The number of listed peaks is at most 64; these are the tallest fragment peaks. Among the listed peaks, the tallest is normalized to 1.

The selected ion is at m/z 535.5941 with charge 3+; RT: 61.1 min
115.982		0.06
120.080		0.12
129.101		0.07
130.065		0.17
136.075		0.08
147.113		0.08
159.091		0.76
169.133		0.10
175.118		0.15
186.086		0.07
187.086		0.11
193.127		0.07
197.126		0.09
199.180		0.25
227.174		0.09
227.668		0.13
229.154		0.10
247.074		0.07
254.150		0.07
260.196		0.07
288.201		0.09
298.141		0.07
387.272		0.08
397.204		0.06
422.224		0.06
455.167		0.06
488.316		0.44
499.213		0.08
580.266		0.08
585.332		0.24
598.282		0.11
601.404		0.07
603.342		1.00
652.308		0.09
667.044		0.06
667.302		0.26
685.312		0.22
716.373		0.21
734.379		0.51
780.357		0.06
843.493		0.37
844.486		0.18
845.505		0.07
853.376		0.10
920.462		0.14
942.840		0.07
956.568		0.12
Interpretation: VPEANSSWMDTVIR
Chance of being right: 99%
Not ruled out: none found
Modifications: none | Chemical formula: C69H109N19O23S | Error: -3.7 ppm | Backbone bonds with an ion: 10 of 13 | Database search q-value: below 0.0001 | Protein match: Dihydrolipoyllysine-residue acetyltransferase component of pyruvate dehydrogenase complex, mitochondrial (DLAT, P10515) | Taxon: Homo sapiens
Identified fragments:
115.982		0.06 [n/a]
120.080		0.12 [n/a]
129.101		0.07 [n/a]
130.065		0.17 [n/a]
136.075		0.08 [n/a]
147.113		0.08 [n/a]
159.091		0.76 [immonium W]
169.133		0.10 [a2+]
175.118		0.15 [y1+]
186.086		0.07 [int(AN)]
187.086		0.11 [n/a]
193.127		0.07 [n/a]
197.126		0.09 [b2+]
199.180		0.25 [n/a]
227.174		0.09 [n/a]
227.668		0.13 [n/a]
229.154		0.10 [n/a]
247.074		0.07 [int(MD)]
254.150		0.07 [n/a]
260.196		0.07 [n/a]
288.201		0.09 [y2+]
298.141		0.07 [int(PEA)]
387.272		0.08 [y3+]
397.204		0.06 [b4+]
422.224		0.06 [n/a]
455.167		0.06 [n/a]
488.316		0.44 [y4+]
499.213		0.08 [int(PEANS)]
580.266		0.08 [b6-H2O+]
585.332		0.24 [y5-H2O+]
598.282		0.11 [b6+]
601.404		0.07 [n/a]
603.342		1.00 [y5+]
652.308		0.09 [n/a]
667.044		0.06 [n/a]
667.302		0.26 [b7-H2O+]
685.312		0.22 [b7+]
716.373		0.21 [y6-H2O+]
734.379		0.51 [y6+]
780.357		0.06 [n/a]
843.493		0.37 [n/a]
844.486		0.18 [n/a]
845.505		0.07 [n/a]
853.376		0.10 [b8-H2O+]
920.462		0.14 [y7+]
942.840		0.07 [n/a]
956.568		0.12 [n/a]

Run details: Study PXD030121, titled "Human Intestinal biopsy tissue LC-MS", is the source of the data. Species sampled: Homo sapiens. For digestion, trypsin was used. Spectra were acquired by HCD fragmentation; the instrument was Orbitrap Exploris 480.